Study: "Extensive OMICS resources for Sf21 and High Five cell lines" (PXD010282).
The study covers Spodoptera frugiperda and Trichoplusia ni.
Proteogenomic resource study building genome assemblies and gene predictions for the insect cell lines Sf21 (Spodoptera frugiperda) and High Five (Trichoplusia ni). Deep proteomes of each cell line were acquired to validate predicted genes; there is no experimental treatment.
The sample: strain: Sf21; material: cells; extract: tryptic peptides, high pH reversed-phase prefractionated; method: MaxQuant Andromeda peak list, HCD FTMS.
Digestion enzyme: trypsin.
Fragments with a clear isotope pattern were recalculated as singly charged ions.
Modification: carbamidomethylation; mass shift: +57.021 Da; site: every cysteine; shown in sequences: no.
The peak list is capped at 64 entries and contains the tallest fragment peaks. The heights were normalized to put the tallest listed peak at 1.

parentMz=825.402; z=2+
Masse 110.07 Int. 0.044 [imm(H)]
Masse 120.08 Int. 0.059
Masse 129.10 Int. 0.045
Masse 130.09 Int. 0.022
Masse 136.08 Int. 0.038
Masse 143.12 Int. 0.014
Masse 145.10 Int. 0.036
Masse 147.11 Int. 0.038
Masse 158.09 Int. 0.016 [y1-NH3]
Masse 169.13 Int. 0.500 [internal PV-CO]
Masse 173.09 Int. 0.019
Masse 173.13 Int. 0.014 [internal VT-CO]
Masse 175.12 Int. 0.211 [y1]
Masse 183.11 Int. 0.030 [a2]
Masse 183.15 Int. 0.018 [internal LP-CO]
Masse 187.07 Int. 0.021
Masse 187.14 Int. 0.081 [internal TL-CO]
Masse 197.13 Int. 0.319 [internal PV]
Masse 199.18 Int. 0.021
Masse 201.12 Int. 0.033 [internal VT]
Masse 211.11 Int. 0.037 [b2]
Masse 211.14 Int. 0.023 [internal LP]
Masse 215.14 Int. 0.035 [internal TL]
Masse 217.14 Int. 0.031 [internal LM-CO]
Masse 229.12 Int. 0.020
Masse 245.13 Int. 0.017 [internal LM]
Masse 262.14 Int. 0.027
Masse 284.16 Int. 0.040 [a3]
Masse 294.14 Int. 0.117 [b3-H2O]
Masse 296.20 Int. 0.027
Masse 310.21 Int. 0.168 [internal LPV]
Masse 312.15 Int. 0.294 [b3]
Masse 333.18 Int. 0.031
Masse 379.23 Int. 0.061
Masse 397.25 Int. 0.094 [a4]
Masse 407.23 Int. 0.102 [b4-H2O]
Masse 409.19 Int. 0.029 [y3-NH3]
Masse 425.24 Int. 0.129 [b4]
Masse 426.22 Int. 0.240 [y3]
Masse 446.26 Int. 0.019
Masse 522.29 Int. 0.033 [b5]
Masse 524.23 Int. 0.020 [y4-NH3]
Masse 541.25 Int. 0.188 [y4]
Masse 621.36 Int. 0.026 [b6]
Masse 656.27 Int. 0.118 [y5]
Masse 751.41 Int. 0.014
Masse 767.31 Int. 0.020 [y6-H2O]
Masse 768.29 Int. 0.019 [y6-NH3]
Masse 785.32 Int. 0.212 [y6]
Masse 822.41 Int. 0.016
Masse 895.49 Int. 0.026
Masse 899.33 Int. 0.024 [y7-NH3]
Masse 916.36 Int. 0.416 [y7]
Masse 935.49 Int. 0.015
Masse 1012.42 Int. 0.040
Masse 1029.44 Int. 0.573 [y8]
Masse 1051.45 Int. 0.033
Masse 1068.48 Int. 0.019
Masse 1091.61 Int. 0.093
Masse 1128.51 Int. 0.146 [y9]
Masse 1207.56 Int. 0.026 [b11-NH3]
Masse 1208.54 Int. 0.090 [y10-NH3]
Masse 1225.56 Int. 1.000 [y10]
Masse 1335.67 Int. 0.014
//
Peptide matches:
#1 [Gln->pyro-Glu]-QVTLPVLMEDDNHR (prob. 99%)
Modifications: cyclisation to pyroglutamate on the N-terminus | Chemical formula: C70H112N20O24S | Backbone bonds with an ion: 11 of 13 | Order not fixed by the main ion series: Q1-V2, N12-H13